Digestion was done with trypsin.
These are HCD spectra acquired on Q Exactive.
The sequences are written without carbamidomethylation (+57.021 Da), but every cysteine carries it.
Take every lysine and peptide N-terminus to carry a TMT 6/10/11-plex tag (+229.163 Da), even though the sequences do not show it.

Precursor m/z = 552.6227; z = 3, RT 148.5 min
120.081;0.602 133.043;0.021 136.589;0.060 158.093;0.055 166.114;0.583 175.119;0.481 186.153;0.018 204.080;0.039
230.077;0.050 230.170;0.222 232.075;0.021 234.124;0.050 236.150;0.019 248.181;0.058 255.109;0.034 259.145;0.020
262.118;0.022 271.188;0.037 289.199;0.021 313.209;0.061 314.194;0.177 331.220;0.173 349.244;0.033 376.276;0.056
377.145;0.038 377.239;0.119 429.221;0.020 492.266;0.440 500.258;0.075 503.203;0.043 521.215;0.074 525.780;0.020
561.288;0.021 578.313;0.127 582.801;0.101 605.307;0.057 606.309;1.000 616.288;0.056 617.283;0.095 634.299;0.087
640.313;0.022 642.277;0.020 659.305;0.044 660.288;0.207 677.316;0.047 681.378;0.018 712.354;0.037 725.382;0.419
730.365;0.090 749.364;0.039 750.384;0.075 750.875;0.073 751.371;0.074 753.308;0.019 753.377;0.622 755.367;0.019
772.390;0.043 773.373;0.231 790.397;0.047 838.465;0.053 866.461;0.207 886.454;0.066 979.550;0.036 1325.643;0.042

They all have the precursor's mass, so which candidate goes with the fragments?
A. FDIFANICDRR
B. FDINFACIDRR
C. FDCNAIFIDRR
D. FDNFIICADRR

Pick D, FDNFIICADRR. How many b and y ions match? 8 for A, 10 for B, 8 for C and 16 for D.

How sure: secure
Fragment matches:
- 175.119: y1
- 331.220: y2
- 166.114: y2(2+)
- 259.145: y4(2+)
- 677.316: y5
- 790.397: y6
- 525.780: y8(2+)
- 582.801: y9(2+)
- 640.313: y10(2+)
- 377.239: b1
- 492.266: b2
- 606.309: b3
- 753.377: b4
- 866.461: b5
- 979.550: b6
- 1325.643: b9
- 158.093: y1-17
- 313.209: y2-18
- 314.194: y2-17
- 429.221: y3-17
- 500.258: y4-17
- 659.305: y5-18
- 660.288: y5-17
- 772.390: y6-18
- 773.373: y6-17
- 886.454: y7-17
- 349.244: a1
- 578.313: a3
- 725.382: a4
- 838.465: a5
- 204.080: int. CA-28
- 230.077: int. DN
- 232.075: int. CA
- 234.124: int. NF-28
- 262.118: int. NF
- 377.145: int. DNF
- 503.203: int. CADR
- 120.081: immonium F
- 133.043: immonium C(cam)
- 230.170: cleaved tag